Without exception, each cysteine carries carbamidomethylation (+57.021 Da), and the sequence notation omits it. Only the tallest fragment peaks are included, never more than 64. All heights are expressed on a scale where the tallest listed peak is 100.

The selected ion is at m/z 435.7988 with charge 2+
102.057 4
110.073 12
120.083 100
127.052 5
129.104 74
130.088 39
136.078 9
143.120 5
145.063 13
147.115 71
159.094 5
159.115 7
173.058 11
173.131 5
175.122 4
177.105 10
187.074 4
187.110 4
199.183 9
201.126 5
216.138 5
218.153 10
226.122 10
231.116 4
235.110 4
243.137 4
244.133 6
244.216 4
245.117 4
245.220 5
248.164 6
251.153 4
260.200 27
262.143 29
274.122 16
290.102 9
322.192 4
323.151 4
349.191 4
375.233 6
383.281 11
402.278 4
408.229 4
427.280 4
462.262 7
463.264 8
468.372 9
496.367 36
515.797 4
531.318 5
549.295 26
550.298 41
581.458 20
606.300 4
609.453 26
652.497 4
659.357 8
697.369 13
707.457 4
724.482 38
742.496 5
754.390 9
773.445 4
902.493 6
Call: RLIIIDK (firm)
PTMs: none
Chemical formula: C40H75N11O10
Calculated mass: 869.5698 Da
Error: +15.2 ppm
Share of listed intensity explained: 44%
Bonds covered: 4 of 6
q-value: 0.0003
Source protein: PH domain-containing protein (RAK27_10645, A0AAW9K052)
Position in protein: 50-56
Organism: Carnobacterium maltaromaticum
Neutral mass: 869.583 Da
Stretches of unproven order: R1-I3
Fragment annotation:
y1-H2O 129.10
y1-NH3 130.09
y1 147.12
y2-H2O 244.13
y2-NH3 245.12
y2 262.14
y3 375.23
b3 383.28
parent-NH3^2 427.28
a4 468.37
b4 496.37
a5 581.46
b5 609.45
b6-NH3 707.46
b6 724.48
Looks chimeric with: VSSKEEIEALAK (3+), giving b2 187.11, y2 218.15, y4 402.28, y5 531.32, y7 773.45, y8 902.49

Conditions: Enzymatic digestion was performed using trypsin. Run on Q Exactive HF-X, fragmented with HCD.